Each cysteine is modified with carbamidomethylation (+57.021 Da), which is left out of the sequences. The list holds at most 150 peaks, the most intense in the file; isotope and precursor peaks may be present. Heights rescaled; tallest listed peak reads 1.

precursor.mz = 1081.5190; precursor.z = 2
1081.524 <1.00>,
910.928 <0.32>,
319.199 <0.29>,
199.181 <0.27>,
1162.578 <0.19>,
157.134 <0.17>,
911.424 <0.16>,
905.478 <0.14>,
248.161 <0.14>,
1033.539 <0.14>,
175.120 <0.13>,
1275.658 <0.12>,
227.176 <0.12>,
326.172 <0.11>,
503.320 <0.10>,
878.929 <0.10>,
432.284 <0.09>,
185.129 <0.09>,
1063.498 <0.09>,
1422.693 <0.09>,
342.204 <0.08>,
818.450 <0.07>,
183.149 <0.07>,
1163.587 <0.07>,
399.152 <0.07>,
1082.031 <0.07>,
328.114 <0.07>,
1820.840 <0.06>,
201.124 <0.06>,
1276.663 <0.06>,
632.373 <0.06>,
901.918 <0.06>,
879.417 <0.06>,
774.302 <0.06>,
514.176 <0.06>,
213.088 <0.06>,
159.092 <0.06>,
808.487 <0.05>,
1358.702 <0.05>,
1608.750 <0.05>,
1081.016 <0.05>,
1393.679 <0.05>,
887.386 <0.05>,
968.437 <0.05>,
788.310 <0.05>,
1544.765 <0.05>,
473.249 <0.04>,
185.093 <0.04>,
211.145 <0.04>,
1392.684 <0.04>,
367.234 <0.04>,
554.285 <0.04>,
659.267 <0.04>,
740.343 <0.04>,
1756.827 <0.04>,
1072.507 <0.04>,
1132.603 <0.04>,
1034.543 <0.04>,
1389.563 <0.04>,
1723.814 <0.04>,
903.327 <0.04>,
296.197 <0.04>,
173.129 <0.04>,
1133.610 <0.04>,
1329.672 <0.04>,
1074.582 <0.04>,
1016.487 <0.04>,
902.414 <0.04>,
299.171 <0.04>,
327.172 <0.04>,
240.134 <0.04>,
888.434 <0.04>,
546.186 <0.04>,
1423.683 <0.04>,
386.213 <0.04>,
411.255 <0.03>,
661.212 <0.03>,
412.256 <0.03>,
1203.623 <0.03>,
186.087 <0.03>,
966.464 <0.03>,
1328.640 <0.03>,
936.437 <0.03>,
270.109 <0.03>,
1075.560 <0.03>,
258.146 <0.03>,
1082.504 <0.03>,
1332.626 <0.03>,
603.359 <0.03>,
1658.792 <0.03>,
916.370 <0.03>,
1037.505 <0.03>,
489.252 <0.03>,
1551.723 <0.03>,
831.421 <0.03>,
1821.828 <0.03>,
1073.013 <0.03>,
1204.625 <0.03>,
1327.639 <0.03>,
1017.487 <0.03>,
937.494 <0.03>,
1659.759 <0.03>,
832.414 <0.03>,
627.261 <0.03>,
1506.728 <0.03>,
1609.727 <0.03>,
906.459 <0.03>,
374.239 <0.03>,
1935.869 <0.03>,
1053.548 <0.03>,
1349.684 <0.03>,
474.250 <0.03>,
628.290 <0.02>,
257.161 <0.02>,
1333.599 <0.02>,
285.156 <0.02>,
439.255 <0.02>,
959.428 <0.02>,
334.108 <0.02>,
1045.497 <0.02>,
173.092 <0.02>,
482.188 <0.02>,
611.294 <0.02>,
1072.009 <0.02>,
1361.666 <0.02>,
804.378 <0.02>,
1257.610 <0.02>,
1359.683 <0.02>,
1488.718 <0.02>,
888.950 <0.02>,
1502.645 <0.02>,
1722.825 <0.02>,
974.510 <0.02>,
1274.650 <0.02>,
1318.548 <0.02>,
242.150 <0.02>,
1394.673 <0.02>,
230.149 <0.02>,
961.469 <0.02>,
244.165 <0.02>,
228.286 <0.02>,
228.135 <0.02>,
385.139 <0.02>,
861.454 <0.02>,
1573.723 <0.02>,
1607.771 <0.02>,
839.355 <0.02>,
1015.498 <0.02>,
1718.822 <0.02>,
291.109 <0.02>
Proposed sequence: LIDPDGEM(ox)LEQSWEAIATK
Assignment confidence: high, 99%
Elemental formula: C94H148N22O34S; Error: -0.7 ppm; Cleavages seen: 16 of 18; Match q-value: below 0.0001; Source protein: Phosphoacetylglucosamine mutase (pgm, A0A1C9CW41); Residues: 80-98; Taxon: Bombyx mori; Observed mass: 2161.023 Da; Order taken from the database: T18-K19
Interpreted peaks: prec++ 1081.524, y16++ 910.928, y3 319.199, a2 199.181, y10 1162.578, int. AI-CO 157.134, y16++ 13C 911.424, y8 905.478, y2 248.161, y9 1033.539, y11 1275.658, b2 227.176, int. IDP 326.172, y5 503.320, y16-CH4SO++ 878.929, y4 432.284, int. AI 185.129, y12 1422.693, b3 342.204, y7 818.450, y10 13C 1163.587, int. PDGE 399.152, prec++ 13C 1082.031, int. DPD 328.114, y16 1820.840, y11 13C 1276.663, y6 632.373, y16-H2O++ 901.918, int. DP 213.088, Imm-W 159.092, y12-CH4SO 1358.702, y14 1608.750, b8 887.386, y17++ 968.437, y14-CH4SO 1544.765, int. DP-CO 185.093, b5 554.285, b7 740.343, prec-H2O++ 1072.507, y9 13C 1034.543, y15 1723.814, y16-H2O++ 13C 902.414, int. IDP 13C 327.172, int. PDGEM(ox) 546.186, y17-CH4SO++ 936.437, int. PDG 270.109, y13 1551.723, prec-H2O++ 13C 1073.013, y17 1935.869, b4 439.255, y17-H2O++ 959.428, int. GEM(ox) 334.108, int. AT 173.092, y2-H2O 230.149, int. DPDG 385.139

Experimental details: In terms of species, the sample is from Bombyx mori. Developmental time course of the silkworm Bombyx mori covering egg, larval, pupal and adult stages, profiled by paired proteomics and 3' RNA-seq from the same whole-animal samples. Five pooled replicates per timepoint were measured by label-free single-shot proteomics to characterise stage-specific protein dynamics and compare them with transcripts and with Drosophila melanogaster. Recorded for this sample: material: whole animal; time: pupa, day 3 post-pupation; stage: pupa. The digestion used trypsin. Setup: Orbitrap Exploris 480, HCD.